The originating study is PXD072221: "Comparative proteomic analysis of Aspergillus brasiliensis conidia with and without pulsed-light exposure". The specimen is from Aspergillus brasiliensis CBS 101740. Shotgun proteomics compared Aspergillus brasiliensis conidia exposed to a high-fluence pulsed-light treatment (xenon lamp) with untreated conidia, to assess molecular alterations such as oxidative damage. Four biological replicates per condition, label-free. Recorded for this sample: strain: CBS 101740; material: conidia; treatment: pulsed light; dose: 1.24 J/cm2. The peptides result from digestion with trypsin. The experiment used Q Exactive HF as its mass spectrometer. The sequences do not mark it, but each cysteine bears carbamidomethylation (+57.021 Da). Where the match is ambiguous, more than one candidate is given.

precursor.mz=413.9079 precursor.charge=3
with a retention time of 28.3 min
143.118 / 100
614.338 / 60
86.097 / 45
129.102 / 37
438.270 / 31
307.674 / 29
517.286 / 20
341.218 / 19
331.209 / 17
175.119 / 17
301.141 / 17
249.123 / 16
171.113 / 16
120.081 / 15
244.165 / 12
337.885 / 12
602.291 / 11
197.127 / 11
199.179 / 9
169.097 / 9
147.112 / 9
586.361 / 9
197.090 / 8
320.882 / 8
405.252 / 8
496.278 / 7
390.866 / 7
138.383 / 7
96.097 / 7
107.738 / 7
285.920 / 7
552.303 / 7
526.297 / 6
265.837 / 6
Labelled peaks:
143.118  a2
86.097  imm L/I
129.102  y1-H2O
438.270  y4
341.218  y3
171.113  b2
120.081  imm F
244.165  y2
147.112  y1
526.297  y9-H2O²⁺
Assignment: GIEFIKNPPPK (confidence 99%)
Bond coverage: 5 of 10; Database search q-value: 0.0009; Species: Aspergillus brasiliensis; Measured neutral mass: 1238.702 Da